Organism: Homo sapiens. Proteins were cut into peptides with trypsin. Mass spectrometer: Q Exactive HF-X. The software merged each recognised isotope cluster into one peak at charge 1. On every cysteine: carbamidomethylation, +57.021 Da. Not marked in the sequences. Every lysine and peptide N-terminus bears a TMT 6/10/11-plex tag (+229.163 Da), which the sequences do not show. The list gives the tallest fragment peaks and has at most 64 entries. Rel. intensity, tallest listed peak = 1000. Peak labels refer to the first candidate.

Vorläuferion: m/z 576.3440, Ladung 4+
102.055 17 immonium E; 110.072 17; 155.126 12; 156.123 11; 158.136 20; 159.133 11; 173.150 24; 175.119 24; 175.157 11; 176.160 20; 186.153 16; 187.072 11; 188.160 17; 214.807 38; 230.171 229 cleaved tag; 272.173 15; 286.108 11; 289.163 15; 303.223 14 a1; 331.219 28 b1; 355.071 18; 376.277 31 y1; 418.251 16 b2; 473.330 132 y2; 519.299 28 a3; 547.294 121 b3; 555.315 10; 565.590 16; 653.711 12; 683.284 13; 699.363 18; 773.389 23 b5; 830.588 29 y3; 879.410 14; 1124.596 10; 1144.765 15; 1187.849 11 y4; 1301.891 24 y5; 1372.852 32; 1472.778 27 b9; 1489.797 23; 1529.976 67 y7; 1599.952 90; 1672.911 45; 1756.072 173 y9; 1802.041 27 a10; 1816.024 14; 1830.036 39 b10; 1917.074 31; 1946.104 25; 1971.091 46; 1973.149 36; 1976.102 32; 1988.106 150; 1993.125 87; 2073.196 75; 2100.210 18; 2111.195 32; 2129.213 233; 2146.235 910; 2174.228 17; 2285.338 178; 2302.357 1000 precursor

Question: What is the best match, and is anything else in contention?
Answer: TSEPENNNKKPK
Estimated probability: 0.99